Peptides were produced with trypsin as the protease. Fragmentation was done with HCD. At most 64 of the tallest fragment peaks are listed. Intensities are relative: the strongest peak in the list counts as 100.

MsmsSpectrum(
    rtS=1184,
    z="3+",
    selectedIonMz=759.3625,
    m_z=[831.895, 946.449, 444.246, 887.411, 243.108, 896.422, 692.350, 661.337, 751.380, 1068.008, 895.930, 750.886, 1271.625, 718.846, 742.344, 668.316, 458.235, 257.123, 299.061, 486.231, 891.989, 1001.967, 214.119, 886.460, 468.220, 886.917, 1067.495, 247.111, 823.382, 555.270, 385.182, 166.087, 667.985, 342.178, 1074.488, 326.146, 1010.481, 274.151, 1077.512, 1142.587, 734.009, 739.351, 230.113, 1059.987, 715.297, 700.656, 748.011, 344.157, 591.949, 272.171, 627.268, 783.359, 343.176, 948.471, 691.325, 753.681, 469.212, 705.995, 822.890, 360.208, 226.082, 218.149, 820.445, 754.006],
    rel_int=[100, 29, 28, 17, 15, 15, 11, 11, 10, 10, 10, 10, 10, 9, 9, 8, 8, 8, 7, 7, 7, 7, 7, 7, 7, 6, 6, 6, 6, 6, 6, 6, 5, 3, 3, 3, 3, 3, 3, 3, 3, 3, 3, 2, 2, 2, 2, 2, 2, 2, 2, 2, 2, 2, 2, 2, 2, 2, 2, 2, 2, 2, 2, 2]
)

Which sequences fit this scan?
[Carbamyl]-VNQTQPEDTSGQQKPHPGER 0.99

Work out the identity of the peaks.
QT internal 230.113, NQ internal 243.108, b2 257.123, y3-H2O 343.176, y3-NH3 344.157, b3 385.182, y4 458.235, b4-H2O 468.220, b4-NH3 469.212, b4 486.231, y12++ 661.337, y6 692.350, y13++ 718.846, p-NH3+++ 753.681, y14++ 783.359, y7 820.445, y15-H2O++ 822.890, y15-NH3++ 823.382, y15++ 831.895, y16-H2O++ 886.917, y16-NH3++ 887.411, y16++ 895.930, y17++ 946.449, y18-NH3++ 1001.967, y18++ 1010.481, y19++ 1067.495